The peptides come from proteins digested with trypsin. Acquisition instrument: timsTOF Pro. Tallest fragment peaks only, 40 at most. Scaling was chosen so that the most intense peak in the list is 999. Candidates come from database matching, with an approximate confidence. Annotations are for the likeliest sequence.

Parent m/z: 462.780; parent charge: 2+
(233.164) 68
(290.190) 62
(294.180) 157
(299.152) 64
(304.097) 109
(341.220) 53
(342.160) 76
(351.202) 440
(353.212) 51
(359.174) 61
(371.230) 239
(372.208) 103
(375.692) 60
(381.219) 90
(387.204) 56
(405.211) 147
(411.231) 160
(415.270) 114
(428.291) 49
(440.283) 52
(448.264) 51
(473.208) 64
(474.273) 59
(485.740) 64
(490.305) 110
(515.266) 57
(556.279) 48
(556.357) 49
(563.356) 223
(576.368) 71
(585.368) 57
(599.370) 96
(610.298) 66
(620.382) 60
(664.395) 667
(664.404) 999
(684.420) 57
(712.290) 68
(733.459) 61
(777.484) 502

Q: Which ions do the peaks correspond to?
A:
* 233.164 = a2
* 294.180 = y2
* 351.202 = y3
* 371.230 = int(TVIG)
* 556.357 = b5-18
* 563.356 = y5
* 664.404 = y6
* 777.484 = y7

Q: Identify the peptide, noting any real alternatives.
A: FLTVIGFK
Probability correct: 0.99

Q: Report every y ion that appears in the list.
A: y2, y3, y5, y6 and y7.

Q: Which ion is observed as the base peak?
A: Ion: y6. m/z: 664.404. Corresponds to the last 6 residues (TVIGFK), charge 1+.

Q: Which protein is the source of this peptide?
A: Apolipoprotein N-acyltransferase (lnt, Q9AC16), residues 358 to 365.